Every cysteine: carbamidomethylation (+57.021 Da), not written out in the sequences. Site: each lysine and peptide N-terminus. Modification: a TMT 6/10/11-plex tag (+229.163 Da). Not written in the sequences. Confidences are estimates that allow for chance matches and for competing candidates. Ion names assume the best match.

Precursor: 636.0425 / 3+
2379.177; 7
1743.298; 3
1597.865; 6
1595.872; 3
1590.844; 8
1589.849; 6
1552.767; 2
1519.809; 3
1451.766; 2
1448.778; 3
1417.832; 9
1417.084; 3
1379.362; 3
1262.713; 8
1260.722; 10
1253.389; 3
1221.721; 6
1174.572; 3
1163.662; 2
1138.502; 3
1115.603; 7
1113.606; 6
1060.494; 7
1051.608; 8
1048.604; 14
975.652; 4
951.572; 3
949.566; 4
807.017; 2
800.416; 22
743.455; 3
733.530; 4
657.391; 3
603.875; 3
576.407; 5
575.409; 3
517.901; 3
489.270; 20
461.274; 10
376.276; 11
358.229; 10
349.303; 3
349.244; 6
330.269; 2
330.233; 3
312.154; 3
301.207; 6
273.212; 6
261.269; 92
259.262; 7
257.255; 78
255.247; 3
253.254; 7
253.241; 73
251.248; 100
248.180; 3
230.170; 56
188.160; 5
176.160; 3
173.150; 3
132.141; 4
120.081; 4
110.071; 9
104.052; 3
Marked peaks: {"376.28": "y1 +K", "733.53": "y2 +K", "975.65": "y4 +EL", "1221.72": "y6 +DM", "1417.83": "y8 +PV", "301.21": "b1 +A", "358.23": "b2 +G", "489.27": "b3 +M", "800.42": "b6 +PVD", "1060.49": "b8 +ME", "273.21": "a1", "330.23": "a2", "461.27": "a3", "104.05": "imm. M", "230.17": "cleaved tag"}
Proposed peptides:
* AGMPVDMELKK (99%)
Molecular formula: C76[13C]12H151N16[15N]3O22S2
Mass error: +1.1 ppm
Share of listed intensity explained: 25%
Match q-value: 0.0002

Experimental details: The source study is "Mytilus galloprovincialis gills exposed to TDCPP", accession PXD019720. Derived from Mytilus galloprovincialis. The sample: run type: fraction series; material: gills; mixed conditions: control, solvent control (acetone) and TDCPP 10 µg/L at 7 and 28 days; extract: high pH reversed-phase peptide fraction; fraction: fraction 6. The proteins were cleaved with trypsin. Measurements were performed with LTQ Orbitrap Elite as the instrument.